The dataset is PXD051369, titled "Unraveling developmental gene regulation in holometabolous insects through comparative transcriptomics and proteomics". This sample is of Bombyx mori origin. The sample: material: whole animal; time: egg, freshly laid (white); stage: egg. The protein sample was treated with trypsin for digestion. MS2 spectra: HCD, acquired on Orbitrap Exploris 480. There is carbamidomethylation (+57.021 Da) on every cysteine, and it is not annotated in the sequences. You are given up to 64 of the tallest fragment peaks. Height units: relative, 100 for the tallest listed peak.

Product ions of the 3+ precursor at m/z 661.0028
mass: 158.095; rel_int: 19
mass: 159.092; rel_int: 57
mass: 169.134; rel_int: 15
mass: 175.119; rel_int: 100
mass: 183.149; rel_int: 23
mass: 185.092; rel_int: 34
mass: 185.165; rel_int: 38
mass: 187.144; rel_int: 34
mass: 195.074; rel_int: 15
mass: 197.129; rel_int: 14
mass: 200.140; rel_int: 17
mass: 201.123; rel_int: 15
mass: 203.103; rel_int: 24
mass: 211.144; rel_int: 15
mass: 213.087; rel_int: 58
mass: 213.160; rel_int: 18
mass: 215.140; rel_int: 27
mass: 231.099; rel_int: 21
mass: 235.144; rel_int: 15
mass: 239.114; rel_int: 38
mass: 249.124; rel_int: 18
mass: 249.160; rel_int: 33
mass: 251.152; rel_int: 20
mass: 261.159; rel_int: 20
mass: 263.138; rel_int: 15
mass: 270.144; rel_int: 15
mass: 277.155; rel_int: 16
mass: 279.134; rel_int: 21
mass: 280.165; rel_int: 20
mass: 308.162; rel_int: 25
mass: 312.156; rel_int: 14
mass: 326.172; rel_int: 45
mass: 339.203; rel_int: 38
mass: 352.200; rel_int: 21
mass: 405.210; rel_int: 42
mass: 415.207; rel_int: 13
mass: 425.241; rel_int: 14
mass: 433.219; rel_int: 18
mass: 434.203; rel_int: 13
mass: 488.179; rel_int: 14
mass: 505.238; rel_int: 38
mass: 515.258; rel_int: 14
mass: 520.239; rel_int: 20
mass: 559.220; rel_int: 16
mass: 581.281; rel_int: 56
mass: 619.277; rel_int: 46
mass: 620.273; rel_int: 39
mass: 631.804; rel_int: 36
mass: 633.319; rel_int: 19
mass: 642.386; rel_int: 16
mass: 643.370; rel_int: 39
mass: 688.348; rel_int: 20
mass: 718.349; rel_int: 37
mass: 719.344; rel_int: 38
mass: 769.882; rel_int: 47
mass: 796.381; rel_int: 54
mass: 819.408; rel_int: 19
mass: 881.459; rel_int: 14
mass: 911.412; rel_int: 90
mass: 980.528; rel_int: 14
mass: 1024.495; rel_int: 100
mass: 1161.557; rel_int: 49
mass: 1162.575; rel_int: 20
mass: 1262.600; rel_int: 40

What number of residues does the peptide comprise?
16 residues in total.

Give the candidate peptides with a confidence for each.
ETLVYLTHLDYLDTER
Confidence: 0.99

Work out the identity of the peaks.
158.10 is y1-NH3, 175.12 is y1, 185.17 is int LV-CO, 187.14 is int TL-CO, 197.13 is int TL-H2O, 203.10 is a2, 213.09 is b2-H2O, 213.16 is int LV, 215.14 is int TL, 231.10 is b2, 235.14 is int VY-CO, 239.11 is int TH, 249.16 is int YL-CO, 251.15 is int HL, 263.14 is int VY, 277.16 is int YL, 308.16 is y5-H2O^2, 326.17 is b3-H2O, 352.20 is int LTH, 405.21 is y3, 425.24 is b4-H2O, 515.26 is int YLTH, 520.24 is y4, 581.28 is y9^2, 631.80 is y10^2, 633.32 is y5, 688.35 is y11^2, 769.88 is y12^2, 796.38 is y6, 819.41 is y13^2, 911.41 is y7, 1024.50 is y8, 1161.56 is y9, 1262.60 is y10

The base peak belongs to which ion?
What appears at m/z 1024.495 is y8, namely the last 8 residues (LDYLDTER), charge 1+.

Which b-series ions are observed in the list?
b2.